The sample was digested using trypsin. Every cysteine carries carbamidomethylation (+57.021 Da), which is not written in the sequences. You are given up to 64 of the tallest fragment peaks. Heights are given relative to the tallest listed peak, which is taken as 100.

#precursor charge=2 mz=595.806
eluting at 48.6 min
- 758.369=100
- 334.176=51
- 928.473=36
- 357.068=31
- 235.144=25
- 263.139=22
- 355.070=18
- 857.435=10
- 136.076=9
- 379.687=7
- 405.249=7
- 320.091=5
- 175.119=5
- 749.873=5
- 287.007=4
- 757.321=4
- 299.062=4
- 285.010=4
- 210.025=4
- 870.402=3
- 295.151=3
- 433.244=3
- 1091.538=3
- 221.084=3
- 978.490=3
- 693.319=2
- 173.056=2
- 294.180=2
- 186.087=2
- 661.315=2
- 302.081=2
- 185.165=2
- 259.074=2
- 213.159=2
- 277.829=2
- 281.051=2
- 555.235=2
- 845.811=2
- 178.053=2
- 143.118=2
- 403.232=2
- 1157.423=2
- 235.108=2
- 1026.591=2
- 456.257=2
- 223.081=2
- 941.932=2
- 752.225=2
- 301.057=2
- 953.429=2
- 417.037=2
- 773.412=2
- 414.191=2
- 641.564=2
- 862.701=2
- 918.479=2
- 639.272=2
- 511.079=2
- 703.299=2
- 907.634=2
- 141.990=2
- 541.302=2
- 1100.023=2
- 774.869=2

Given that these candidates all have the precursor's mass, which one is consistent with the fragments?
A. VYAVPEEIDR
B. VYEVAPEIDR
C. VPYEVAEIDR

VYAVPEEIDR, option A.

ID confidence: 99%
Interpreted peaks: 136.076 -> imm(Y), 175.119 -> y(1)+, 235.108 -> int(YA), 235.144 -> a(2)+, 263.139 -> b(2)+, 334.176 -> b(3)+, 379.687 -> y(6)++, 403.232 -> y(3)+, 405.249 -> a(4)+, 433.244 -> b(4)+, 661.315 -> y(5)+, 758.369 -> y(6)+, 857.435 -> y(7)+, 928.473 -> y(8)+, 1091.538 -> y(9)+